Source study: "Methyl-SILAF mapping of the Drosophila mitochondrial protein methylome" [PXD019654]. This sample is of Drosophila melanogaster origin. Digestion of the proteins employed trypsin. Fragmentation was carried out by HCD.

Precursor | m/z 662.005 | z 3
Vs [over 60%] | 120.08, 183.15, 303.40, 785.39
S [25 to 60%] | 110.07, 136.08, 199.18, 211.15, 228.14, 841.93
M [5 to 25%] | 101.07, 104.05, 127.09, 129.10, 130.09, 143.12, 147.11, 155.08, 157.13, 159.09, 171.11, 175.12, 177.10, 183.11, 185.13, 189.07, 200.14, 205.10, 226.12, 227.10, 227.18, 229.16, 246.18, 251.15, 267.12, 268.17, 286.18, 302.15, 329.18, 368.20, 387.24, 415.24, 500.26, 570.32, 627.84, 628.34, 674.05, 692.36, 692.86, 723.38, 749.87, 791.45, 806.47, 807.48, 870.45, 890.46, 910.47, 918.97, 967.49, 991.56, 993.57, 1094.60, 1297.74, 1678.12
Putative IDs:
#1 FGPLADEDRIFTNLYGR | 99%
Mods: none
Molecular formula: C90H134N24O27
Explained intensity: 40%
Protein match: NADH dehydrogenase [ubiquinone] flavoprotein 1, mitochondrial (ND-51, Q9VMI3)
Position in protein: 47-63
Taxon: Drosophila melanogaster
Neutral mass: 1982.993 Da
Order taken from the database: R9-I10, T12-G16
Fragment matches: 175.12 -> y1 | 723.38 -> y6 | 870.45 -> y7 | 570.32 -> y9(2+) | 627.84 -> y10(2+) | 692.36 -> y11(2+) | 749.87 -> y12(2+) | 785.39 -> y13(2+) | 841.93 -> y14(2+) | 890.46 -> y15(2+) | 918.97 -> y16(2+) | 205.10 -> b2 | 302.15 -> b3 | 415.24 -> b4 | 177.10 -> a2 | 387.24 -> a4 | 268.17 -> internal GPL | 329.18 -> internal TNL | 120.08 -> immonium F | 136.08 -> immonium Y | 628.34 -> y10(2+) M+1 | 692.86 -> y11(2+) M+1